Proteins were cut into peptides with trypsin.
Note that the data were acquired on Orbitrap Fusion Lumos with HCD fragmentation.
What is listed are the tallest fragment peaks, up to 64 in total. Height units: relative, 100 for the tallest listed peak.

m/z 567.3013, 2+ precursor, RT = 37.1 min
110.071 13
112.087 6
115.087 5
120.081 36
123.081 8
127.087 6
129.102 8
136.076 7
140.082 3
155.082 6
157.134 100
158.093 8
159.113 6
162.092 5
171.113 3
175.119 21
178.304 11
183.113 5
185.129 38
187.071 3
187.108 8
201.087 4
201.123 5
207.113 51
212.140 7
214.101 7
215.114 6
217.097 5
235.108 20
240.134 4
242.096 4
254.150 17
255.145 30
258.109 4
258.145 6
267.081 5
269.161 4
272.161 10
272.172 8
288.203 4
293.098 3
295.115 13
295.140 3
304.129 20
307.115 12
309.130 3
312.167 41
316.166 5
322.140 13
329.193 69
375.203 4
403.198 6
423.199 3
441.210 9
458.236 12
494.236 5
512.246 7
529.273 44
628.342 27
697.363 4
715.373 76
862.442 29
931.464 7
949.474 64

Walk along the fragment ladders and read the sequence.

The precursor sits at m/z 567.3013 with charge 2+, so the neutral mass is 1132.588 Da.

Reading from the C-terminal end, the y series starts at water plus a proton (19.018):
y1 175.119: +156.101 = R
y2 272.172: +97.053 = P
y3 329.193: +57.021 = G
y4 458.236: +129.043 = E
y5 529.273: +71.037 = A
y6 628.342: +99.069 = V
y7 715.373: +87.031 = S
y9 949.474: +234.101 = a gap that could be A + Y, or F + S, or H + P
From the last y ion up to MH+: 184.12 = a gap that could be A + L/I

b ladder from the N-terminus, baseline proton = 1.007:
b2 185.129: +184.122 = a gap that could be A + L/I
b3 272.161: +87.032 = S

The complement of y 715.373 lies 147.07 from b 272.161: F

Result: [184.122 Da]SFSVAEGPR, incomplete where a mass is shown.

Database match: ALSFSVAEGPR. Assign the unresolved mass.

Gap 184.122 -> AL (184.121)
The whole peptide comes to 1132.588 Da, against 1132.588 measured.

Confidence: high, 99%
Ion assignments: 112.087 -> imm. R-NH3; 120.081 -> imm. F; 127.087 -> internal GP-CO; 155.082 -> internal GP; 157.134 -> a2; 158.093 -> y1-NH3; 159.113 -> internal SV-CO; 171.113 -> internal VA; 175.119 -> y1; 183.113 -> internal LS-H2O; 185.129 -> b2; 187.071 -> internal EG; 187.108 -> internal SV; 201.087 -> internal AE; 201.123 -> internal LS; 207.113 -> internal SF-CO; 217.097 -> internal SF-H2O; 235.108 -> internal SF; 240.134 -> internal SVA-H2O; 254.150 -> b3-H2O; 255.145 -> y2-NH3; 258.109 -> internal AEG; 258.145 -> internal SVA; 272.161 -> b3; 272.172 -> y2; 304.129 -> internal SFS-H2O; 312.167 -> y3-NH3; 322.140 -> internal SFS; 329.193 -> y3; 441.210 -> y4-NH3; 458.236 -> y4; 512.246 -> y5-NH3; 529.273 -> y5; 628.342 -> y6; 697.363 -> y7-H2O; 715.373 -> y7; 931.464 -> y9-H2O; 949.474 -> y9